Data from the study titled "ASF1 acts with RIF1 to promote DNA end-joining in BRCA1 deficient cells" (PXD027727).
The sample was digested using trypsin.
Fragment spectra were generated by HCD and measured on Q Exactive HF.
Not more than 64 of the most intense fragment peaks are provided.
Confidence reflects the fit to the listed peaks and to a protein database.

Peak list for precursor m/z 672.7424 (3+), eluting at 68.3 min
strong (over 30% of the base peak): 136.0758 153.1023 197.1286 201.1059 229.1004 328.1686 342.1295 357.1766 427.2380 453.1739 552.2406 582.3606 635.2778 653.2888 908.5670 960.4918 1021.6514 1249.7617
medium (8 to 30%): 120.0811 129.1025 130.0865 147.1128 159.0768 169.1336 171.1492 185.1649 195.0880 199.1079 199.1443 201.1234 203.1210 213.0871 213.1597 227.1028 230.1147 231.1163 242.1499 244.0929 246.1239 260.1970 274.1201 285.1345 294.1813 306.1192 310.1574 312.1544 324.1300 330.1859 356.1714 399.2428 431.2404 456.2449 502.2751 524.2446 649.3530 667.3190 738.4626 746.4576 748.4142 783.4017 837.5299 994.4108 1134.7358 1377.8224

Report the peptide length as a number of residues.
A total of 18 residues.

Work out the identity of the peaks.
  129.1025 y(1)-H2O
  130.0865 y(1)-NH3
  147.1128 y(1)
  169.1336 a(2)
  197.1286 b(2)
  260.1970 y(2)
  310.1574 b(3)-H2O
  328.1686 b(3)
  330.1859 internal MVV
  357.1766 internal LQD
  399.2428 a(4)
  427.2380 b(4)
  456.2449 internal VLQD
  582.3606 y(5)
  738.4626 y(6)
  837.5299 y(7)
  908.5670 y(8)
  1021.6514 y(9)
  1134.7358 y(10)
  1249.7617 y(11)
  1377.8224 y(12)

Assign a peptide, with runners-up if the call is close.
VPMVVLQDILAVRPPQIK
Certainty: near certain, 99%

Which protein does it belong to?
Chromatin assembly factor 1 subunit A (CHAF1A, Q13111), residues 237 to 254.

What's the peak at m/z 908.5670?
m/z 908.5670 is labelled y(8), which refers to the last 8 residues (AVRPPQIK), charge 1+.

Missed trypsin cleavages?
None were missed.